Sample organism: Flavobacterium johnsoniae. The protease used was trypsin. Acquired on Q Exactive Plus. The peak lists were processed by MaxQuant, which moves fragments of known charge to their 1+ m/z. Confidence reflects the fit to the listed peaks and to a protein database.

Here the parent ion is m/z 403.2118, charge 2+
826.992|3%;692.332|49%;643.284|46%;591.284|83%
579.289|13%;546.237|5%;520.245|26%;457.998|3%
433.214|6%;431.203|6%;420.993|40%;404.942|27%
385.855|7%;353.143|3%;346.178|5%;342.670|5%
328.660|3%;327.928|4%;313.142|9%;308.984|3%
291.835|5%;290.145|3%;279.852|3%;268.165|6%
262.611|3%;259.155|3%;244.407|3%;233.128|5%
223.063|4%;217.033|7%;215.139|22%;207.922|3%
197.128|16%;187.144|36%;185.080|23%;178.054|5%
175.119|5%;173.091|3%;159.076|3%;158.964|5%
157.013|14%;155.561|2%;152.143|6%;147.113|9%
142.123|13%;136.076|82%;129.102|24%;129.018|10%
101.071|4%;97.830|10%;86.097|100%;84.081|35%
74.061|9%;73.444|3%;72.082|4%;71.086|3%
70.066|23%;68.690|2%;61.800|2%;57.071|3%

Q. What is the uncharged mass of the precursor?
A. 804.409 Da, which is the difference m/z − 1.00728 multiplied by 2.

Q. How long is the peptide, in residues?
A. 8 residues in total.

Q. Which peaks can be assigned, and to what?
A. 175.12 y1; 433.21 y4; 520.25 y5; 591.28 y6; 692.33 y7; 215.14 b2; 197.13 b2-H2O; 268.17 b3-H2O; 187.14 a2; 159.08 internal AS; 173.09 internal TA; 74.06 immonium T; 86.10 immonium L/I

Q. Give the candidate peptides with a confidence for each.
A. ITASSGNR
Posterior probability: 99%

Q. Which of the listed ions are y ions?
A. y1, y4, y5, y6 and y7.

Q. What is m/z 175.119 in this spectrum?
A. That's y1 at m/z 175.119, in other words the last residue (R), charge 1+.